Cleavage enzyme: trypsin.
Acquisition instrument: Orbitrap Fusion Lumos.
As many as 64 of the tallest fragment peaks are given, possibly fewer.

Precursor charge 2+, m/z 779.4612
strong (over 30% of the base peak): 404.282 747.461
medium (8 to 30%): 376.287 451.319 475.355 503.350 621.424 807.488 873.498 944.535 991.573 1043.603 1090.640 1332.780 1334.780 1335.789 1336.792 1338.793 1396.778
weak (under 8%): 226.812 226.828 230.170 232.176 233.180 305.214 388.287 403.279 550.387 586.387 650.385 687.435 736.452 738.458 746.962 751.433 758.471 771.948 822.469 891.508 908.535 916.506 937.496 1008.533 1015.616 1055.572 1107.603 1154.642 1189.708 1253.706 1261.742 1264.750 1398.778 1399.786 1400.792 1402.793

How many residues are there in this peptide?
9 residues in total.

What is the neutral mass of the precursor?
First m/z − 1.00728, then × 2: 1556.908 Da.

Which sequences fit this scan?
[+304.2071]-VVM[+15.9949]TADAVK[+304.2071]
Estimated confidence: very strong
Competing matches: none found

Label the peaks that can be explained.
451.319 = y1, 550.387 = y2, 621.424 = y3, 736.452 = y4, 807.488 = y5, 908.535 = y6, 1055.572 = y7, 1154.642 = y8, 404.282 = b1, 503.350 = b2, 650.385 = b3, 751.433 = b4, 822.469 = b5, 937.496 = b6, 1008.533 = b7, 1107.603 = b8, 891.508 = y6-NH3, 991.573 = y7-CH4SO, 1090.640 = y8-CH4SO, 586.387 = b3-CH4SO, 687.435 = b4-CH4SO, 758.471 = b5-CH4SO, 873.498 = b6-CH4SO, 944.535 = b7-CH4SO, 1043.603 = b8-CH4SO, 376.287 = a1, 475.355 = a2, 747.461 = precursor-CH4SO^2, 305.214 = tag ion

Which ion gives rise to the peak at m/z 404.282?
The signal at m/z 404.282 corresponds to b1, namely the first residue (V), charge 1+.

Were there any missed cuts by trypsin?
No.

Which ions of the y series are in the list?
y1, y2, y3, y4, y5, y6, y7 and y8.